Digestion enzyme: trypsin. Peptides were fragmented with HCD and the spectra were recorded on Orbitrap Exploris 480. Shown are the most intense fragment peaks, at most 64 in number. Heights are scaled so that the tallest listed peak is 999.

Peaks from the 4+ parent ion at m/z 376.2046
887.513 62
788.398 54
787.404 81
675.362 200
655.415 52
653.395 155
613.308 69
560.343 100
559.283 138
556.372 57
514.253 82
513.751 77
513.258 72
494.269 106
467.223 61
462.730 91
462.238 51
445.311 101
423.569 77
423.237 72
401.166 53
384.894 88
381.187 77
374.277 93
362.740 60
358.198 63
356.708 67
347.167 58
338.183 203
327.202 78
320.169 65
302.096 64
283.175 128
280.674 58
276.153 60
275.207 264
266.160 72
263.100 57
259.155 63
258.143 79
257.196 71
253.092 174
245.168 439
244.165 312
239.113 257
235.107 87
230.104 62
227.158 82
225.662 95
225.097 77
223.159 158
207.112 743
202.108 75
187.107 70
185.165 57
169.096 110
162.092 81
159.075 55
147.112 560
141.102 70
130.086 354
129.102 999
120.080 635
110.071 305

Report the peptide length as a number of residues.
Its length is 13 residues.

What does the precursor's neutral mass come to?
(m/z − 1.00728) × 4 = 1500.789 Da.

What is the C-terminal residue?
K, that is, lysine.

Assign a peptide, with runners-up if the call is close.
1. SFDHKLVDDAVKK	confident

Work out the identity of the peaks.
| m/z | ion |
|---|---|
| 110.071 | imm H |
| 120.080 | imm F |
| 129.102 | y1-H2O |
| 130.086 | y1-NH3 |
| 147.112 | y1 |
| 207.112 | a2 |
| 223.159 | y4^2 |
| 225.097 | internal-DH-CO |
| 235.107 | b2 |
| 253.092 | internal-DH |
| 257.196 | y2-H2O |
| 263.100 | internal-FD |
| 266.160 | internal-HK |
| 275.207 | y2 |
| 280.674 | y5^2 |
| 302.096 | internal-DDA |
| 338.183 | y6^2 |
| 374.277 | y3 |
| 381.187 | internal-DHK |
| 384.894 | y10^3 |
| 401.166 | internal-VDDA |
| 423.237 | y11^3 |
| 423.569 | y11^3 iso1 |
| 445.311 | y4 |
| 462.730 | b8-H2O^2 |
| 494.269 | internal-DHKL |
| 560.343 | y5 |
| 675.362 | y6 |
| 887.513 | y8 |

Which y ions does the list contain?
y1, y2, y3, y4, y5, y6, y8, y10 and y11.

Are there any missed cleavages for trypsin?
2: after K5 and K12.

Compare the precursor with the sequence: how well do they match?
Against the calculated m/z of 376.2057, the error is -2.9 ppm.

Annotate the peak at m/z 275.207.
m/z 275.207, ion y2, the last 2 residues (KK), charge 1+.